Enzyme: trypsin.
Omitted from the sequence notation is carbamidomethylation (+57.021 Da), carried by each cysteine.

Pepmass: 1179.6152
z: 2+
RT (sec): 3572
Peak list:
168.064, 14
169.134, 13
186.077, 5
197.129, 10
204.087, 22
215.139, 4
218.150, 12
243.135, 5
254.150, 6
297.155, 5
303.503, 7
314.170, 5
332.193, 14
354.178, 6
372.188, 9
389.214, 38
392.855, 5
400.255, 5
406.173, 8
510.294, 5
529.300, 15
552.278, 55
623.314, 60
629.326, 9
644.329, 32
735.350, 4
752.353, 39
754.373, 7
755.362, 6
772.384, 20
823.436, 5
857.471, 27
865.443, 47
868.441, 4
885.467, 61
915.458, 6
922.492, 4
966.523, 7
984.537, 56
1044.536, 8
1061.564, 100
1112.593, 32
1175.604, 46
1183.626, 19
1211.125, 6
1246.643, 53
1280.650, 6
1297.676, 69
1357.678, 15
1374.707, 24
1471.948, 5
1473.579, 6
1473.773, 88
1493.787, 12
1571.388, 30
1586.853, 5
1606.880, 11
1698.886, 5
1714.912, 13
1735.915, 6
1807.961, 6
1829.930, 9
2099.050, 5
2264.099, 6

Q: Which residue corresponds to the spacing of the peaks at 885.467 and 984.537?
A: The match is valine (V): gap 99.070, residue mass 99.068.

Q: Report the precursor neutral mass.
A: Using (m/z − 1.00728) × 2, the mass is 2357.216 Da.

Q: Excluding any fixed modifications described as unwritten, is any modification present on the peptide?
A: No, none to report.

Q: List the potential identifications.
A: KGTLEDQIVQANPVLEAYGNAK (99%)

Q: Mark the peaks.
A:
  169.134 internal PV-CO
  197.129 internal PV
  215.139 internal TL
  218.150 y2
  243.135 internal LE
  314.170 internal LEA
  332.193 y3
  372.188 y4-NH3
  389.214 y4
  400.255 b4
  406.173 internal AYGN
  510.294 internal PVLEA
  529.300 b5
  552.278 y5
  623.314 y6
  644.329 b6
  752.353 y7
  754.373 b7-H2O
  755.362 b7-NH3
  772.384 b7
  857.471 a8
  865.443 y8
  868.441 b8-NH3
  885.467 b8
  966.523 b9-H2O
  984.537 b9
  1044.536 y10-NH3
  1061.564 y10
  1112.593 b10
  1175.604 y11
  1183.626 b11
  1246.643 y12
  1280.650 b12-NH3
  1297.676 b12
  1357.678 y13-NH3
  1374.707 y13
  1473.773 y14
  1493.787 b14
  1586.853 y15
  1606.880 b15
  1714.912 y16
  1735.915 b16
  1829.930 y17